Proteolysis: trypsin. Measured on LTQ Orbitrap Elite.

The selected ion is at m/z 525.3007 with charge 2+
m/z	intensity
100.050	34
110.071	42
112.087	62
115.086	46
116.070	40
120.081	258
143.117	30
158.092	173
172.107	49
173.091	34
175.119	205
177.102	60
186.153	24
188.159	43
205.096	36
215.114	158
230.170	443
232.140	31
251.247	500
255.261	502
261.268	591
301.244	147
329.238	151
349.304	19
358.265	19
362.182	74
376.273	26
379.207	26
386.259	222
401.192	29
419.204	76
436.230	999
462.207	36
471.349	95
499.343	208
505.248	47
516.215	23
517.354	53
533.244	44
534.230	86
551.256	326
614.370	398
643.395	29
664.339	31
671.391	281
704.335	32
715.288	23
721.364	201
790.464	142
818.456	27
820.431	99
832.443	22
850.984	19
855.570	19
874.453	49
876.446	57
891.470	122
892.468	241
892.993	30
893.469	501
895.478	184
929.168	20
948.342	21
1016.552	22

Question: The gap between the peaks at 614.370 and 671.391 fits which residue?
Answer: Taking the difference yields 57.021, in agreement with glycine (G), residue mass 57.021.

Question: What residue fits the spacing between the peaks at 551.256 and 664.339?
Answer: Peak-to-peak difference 113.083; matches leucine or isoleucine (L/I), residue mass 113.084.

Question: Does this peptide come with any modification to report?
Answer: Affirmative: a TMT 6/10/11-plex tag on the N-terminus and deamidation on N4.

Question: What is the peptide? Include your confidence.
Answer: (tmt)-VGIN(deam)GFGR - secure, 99%

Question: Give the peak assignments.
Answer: 112.087 Imm-R-NH3; 120.081 Imm-F; 158.092 y1-NH3; 175.119 y1; 177.102 int. GF-CO; 205.096 int. GF; 215.114 y2-NH3; 230.170 cleaved tag; 232.140 y2; 301.244 a1; 329.238 b1; 358.265 a2; 362.182 y3-NH3; 379.207 y3; 386.259 b2; 419.204 y4-NH3; 436.230 y4; 471.349 a3; 499.343 b3; 534.230 y5-NH3; 551.256 y5; 614.370 b4; 643.395 a5; 664.339 y6; 671.391 b5; 704.335 y7-NH3; 721.364 y7; 790.464 a6; 818.456 b6

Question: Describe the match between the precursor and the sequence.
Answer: The m/z should be 525.3007 in theory, so the error is 0.0 ppm.

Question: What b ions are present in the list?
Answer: b1, b2, b3, b4, b5 and b6.